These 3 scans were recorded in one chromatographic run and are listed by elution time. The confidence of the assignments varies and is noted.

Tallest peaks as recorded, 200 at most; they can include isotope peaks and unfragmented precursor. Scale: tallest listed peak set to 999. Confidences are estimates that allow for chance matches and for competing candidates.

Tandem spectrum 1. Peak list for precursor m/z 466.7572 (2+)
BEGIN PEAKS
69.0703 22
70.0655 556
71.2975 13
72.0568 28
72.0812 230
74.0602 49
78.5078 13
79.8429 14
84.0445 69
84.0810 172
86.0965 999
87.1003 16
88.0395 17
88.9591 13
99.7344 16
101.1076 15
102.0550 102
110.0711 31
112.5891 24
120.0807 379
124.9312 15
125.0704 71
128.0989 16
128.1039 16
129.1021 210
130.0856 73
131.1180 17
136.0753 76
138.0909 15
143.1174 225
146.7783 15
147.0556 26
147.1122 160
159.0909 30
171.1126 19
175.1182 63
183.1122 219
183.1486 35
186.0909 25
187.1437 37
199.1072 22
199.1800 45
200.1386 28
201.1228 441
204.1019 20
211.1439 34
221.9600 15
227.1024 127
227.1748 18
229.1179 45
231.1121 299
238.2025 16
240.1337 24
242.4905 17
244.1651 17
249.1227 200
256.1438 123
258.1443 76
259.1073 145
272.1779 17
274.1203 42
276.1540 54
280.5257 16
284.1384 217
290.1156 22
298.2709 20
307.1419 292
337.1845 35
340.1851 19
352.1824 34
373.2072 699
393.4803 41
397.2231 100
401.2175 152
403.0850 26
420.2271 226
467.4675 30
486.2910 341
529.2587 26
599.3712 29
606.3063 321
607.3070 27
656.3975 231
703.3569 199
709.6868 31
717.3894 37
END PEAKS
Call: EFGILPEK (confidence 95%)
Error: -1.8 ppm
Ions assigned: imm. L/I (86.10) | y3 (373.21) | imm. P (70.07) | imm. F (120.08) | y4 (486.29) | y6 (656.40) | int(GI-CO) (143.12) | y1-H2O (129.10) | a2 (249.12) | imm. K-NH3 (84.08) | y1 (147.11) | b2-H2O (259.11) | int(PE) (227.10) | a1 (102.06) | y2-H2O (258.14) | y1-NH3 (130.09) | imm. E-H2O (84.04) | y2 (276.15) | int(IL-CO) (199.18) | int(LP-CO) (183.15) | int(LP) (211.14) | y5 (599.37) | int(PE-CO) (199.11) | int(LPE) (340.19) | int(GI) (171.11) | int(IL) (227.17) | imm. L/I 13C (87.10) | imm. K (101.11)

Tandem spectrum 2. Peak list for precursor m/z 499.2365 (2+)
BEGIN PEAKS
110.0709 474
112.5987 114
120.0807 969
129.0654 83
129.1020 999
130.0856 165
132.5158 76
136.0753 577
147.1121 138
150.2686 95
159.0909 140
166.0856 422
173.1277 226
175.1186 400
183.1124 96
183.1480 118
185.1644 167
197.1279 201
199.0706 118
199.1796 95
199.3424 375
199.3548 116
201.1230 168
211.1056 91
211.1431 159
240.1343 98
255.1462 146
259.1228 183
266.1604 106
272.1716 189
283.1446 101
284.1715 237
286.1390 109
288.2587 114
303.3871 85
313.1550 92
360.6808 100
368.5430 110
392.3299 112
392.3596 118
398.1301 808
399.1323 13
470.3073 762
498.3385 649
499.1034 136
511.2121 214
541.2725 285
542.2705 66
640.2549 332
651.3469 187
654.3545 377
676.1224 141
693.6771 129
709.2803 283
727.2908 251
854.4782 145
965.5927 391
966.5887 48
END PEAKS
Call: unknown

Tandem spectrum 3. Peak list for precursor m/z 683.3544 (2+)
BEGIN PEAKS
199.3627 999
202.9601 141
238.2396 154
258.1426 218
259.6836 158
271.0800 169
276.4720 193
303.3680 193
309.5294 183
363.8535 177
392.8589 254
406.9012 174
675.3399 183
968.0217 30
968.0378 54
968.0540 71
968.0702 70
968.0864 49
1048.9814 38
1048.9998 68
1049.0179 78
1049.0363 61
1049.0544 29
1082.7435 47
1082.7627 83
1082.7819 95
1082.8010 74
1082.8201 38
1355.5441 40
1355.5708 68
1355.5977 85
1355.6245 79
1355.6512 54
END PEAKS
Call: not identified

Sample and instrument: The sample under study is from Schistosoma mansoni. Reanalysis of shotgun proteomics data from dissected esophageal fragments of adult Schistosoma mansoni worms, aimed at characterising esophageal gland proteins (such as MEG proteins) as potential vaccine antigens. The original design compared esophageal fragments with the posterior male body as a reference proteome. Conditions of this sample: material: esophageal fragment of adult worm; time: adult, 45 days after mouse infection. The proteins underwent trypsin digestion. Acquired on Q Exactive HF.